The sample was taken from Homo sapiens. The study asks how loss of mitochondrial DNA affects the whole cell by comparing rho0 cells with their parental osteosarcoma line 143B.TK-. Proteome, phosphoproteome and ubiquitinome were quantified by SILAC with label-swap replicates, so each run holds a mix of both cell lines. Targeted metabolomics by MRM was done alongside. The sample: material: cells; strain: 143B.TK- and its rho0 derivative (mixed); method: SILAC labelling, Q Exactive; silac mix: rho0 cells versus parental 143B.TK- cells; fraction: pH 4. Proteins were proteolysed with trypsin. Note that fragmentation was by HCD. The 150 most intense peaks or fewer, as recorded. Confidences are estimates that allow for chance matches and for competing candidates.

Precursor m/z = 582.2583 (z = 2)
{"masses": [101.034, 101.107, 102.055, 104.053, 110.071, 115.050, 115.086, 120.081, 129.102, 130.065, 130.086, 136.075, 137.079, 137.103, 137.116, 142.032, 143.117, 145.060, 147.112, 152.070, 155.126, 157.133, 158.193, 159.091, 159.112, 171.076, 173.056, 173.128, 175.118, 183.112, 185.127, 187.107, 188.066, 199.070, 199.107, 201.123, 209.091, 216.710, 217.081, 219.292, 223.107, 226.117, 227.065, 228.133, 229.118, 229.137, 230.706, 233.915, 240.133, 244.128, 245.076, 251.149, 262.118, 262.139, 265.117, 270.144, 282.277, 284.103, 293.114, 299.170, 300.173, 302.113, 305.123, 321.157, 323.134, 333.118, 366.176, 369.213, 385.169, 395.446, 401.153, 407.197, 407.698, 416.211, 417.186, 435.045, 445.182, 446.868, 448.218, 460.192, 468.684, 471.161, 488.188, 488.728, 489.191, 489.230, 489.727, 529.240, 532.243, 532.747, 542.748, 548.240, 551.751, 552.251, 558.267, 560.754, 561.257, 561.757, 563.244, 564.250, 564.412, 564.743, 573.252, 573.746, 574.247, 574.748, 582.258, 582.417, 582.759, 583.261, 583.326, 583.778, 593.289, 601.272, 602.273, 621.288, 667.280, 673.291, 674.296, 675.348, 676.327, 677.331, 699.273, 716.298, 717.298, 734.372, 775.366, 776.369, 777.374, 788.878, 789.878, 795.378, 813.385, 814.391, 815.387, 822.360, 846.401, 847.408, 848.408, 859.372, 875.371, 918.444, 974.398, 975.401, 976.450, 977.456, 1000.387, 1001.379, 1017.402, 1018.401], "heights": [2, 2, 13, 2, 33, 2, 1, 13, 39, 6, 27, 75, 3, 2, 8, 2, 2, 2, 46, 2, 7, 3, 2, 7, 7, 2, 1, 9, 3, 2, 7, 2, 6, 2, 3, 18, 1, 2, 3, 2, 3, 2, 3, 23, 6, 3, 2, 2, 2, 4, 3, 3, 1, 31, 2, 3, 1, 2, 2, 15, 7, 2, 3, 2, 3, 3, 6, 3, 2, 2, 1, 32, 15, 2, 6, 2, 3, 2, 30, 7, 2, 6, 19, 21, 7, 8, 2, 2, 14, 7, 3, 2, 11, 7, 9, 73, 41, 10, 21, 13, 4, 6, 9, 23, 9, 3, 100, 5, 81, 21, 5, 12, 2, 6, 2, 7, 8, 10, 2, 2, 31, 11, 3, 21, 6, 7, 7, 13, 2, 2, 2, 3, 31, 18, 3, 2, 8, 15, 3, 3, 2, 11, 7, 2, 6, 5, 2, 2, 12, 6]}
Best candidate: (carb)-GSYHLDWDK [0.99]
Mods: carbamylation on the N-terminus | Formula: C52H70N14O17 | Calculated monoisotopic mass: 1162.5043 Da | Intensity explained: 64% | Cleavages seen: 8 of 8 | Protein match: Transforming acidic coiled-coil-containing protein 3 (TACC3, Q9Y6A5) | Protein positions: 401-409 | Taxon: Homo sapiens | Order not fixed by the main ion series: none
Assignments: b1 101.03 | Imm-K 101.11 | Imm-H 110.07 | y1-18 129.10 | y1-17 130.09 | Imm-Y 136.08 | Imm-Y M+1 137.08 | y1 147.11 | Imm-W 159.09 | b2 188.07 | LD-28 internal 201.12 | LD internal 229.12 | y2-18 244.13 | HL internal 251.15 | y2 262.14 | DW internal 302.11 | a3 323.13 | b3-18 333.12 | HLD internal 366.18 | y6(2+) 407.20 | y6(2+) M+1 407.70 | y3 448.22 | a4 460.19 | b4 488.19 | y7(2+) 488.73 | b4 M+1 489.19 | y7(2+) M+1 489.23 | YHLD internal 529.24 | y8(2+) 532.24 | y8(2+) M+1 532.75 | HLDW internal 552.25 | y4 563.24 | y4 M+1 564.25 | prec-18(2+) 573.25 | prec-17(2+) 573.75 | prec-17(2+) M+1 574.25 | prec-17(2+) M+2 574.75 | prec(2+) 582.26 | prec(2+) M+1 582.76 | prec(2+) M+2 583.26 | b5 601.27 | b5 M+1 602.27 | y5 676.33 | y5 M+1 677.33 | b6 716.30 | b6 M+1 717.30 | y6-18 795.38 | y6 813.39 | y6 M+1 814.39 | y6 M+2 815.39 | y7 976.45 | y7 M+1 977.46 | b8 1017.40 | b8 M+1 1018.40